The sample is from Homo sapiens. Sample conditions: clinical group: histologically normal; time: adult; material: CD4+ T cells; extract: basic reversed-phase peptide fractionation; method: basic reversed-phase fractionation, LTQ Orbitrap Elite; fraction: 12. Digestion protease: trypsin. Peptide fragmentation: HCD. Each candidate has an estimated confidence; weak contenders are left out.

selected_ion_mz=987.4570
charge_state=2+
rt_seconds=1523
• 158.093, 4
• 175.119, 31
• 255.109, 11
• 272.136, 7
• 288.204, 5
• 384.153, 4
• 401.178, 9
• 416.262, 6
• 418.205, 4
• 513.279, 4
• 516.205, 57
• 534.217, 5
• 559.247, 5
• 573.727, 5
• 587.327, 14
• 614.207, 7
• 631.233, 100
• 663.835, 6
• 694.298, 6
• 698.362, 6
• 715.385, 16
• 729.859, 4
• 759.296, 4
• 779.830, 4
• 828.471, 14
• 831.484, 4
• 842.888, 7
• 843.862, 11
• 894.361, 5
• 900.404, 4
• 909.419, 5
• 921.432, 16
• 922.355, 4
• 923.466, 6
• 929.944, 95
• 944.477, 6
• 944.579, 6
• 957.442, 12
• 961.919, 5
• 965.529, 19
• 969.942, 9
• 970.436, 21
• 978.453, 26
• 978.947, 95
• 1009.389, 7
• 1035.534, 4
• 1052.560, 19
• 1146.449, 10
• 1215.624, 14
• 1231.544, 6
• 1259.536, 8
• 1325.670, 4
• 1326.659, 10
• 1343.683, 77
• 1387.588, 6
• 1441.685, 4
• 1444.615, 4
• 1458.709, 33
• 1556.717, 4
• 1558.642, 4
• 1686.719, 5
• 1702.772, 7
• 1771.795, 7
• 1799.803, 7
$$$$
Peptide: DREDDQYSHLQGNQLR 0.99
Modifications: none
Molecular formula: C80H124N28O31
Mass error: +0.4 ppm
Protein: T-cell surface glycoprotein CD3 gamma chain (CD3G, P09693)
Protein positions: 165-180
Species: Homo sapiens
Precursor neutral mass: 1972.899 Da
Order not fixed by the main ion series: none
Marked peaks:
ion	m/z
y1	175.119
y2	288.204
y3	416.262
y5	587.327
y6	715.385
y7	828.471
y8	965.529
y9	1052.560
y10	1215.624
y11	1343.683
y12	1458.709
y12^2	729.859
y14	1702.772
y15^2	929.944
b2	272.136
b3	401.178
b4	516.205
b5	631.233
b6	759.296
b7	922.355
b8	1009.389
b9	1146.449
b9^2	573.727
b10	1259.536
b11	1387.588
b11^2	694.298
b12	1444.615
b13	1558.642
b13^2	779.830
b14	1686.719
b14^2	843.862
b15	1799.803
b15^2	900.404
y1-17	158.093
y4-17	513.279
y6-17	698.362
y9-17	1035.534
y11-18	1325.670
y11-17	1326.659
y11-17^2	663.835
y12-17	1441.685
y13-17	1556.717
y14-18^2	842.888
y15-17^2	921.432
b2-17	255.109
b3-17	384.153
b5-17	614.207
a7	894.361
a15	1771.795
precursor-18^2	978.453
precursor-17^2	978.947